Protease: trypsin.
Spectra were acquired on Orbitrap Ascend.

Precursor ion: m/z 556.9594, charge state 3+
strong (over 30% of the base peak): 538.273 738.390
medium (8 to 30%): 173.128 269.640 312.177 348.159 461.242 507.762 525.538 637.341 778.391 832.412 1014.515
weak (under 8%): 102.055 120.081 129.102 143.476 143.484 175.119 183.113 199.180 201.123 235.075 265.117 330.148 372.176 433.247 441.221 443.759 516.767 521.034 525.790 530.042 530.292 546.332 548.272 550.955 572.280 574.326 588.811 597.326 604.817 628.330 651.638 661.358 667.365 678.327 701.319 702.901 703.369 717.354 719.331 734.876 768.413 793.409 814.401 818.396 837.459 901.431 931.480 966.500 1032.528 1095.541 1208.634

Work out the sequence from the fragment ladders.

Precursor: m/z 556.9594; charge: 3+; neutral mass: 1667.856 Da.

y series from the C-terminal end, starting value H2O + H+ (19.018):
y1 175.119: +156.101 = R
y2 312.177: +137.058 = H
y3 441.221: +129.044 = E
y4 538.273: +97.052 = P
y5 637.341: +99.068 = V
y6 738.390: +101.049 = T
y7 837.459: +99.069 = V
y8 966.500: +129.041 = E
y9 1095.541: +129.041 = E
y10 1208.634: +113.093 = L/I
Between the last y ion and the whole peptide (MH+): 460.23 = a gap, left open

The b series is read from the N-terminus and starts from a proton (1.007):
b2 201.123: +200.116 = a gap that fits L/I + S, or T + V (order open)
b3 348.159: +147.036 = M(+15.99)
b4 461.242: +113.083 = L/I
b5 574.326: +113.084 = L/I
b6 703.369: +129.043 = E
b7 832.412: +129.043 = E
b8 931.480: +99.068 = V
b9 1032.528: +101.048 = T

That gives [gap 200.116]M[Oxidation]LLEEVTVPEHR; these steps do not settle the rest. L = Leu or Ile.

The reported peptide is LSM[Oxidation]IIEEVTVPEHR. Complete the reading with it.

200.116 Da is LS, whose residues add up to 200.116.
Peptide mass: 1667.855 Da (calculated).

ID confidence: 0.99
Fragment matches: 175.12: y1 +R | 312.18: y2 +H | 441.22: y3 +E | 538.27: y4 +P | 269.64: y4 2+ | 637.34: y5 +V | 738.39: y6 +T | 837.46: y7 +V | 966.50: y8 +E | 1095.54: y9 +E | 548.27: y9 2+ | 1208.63: y10 +I | 604.82: y10 2+ | 661.36: y11 2+ +I | 734.88: y12 2+ +M[Oxidation] | 778.39: y13 2+ +S | 201.12: b2 +LS | 348.16: b3 +M[Oxidation] | 461.24: b4 +I | 574.33: b5 +I | 703.37: b6 +E | 832.41: b7 +E | 931.48: b8 +V | 1032.53: b9 +T | 183.11: b2-H2O | 330.15: b3-H2O | 768.41: b7-CH4SO | 814.40: b7-H2O | 1014.52: b9-H2O | 173.13: a2 | 433.25: a4 | 546.33: a5 | 550.96: precursor-H2O 3+ | 235.08: internal-SM[Oxidation] | 372.18: internal-IEE | 102.06: imm E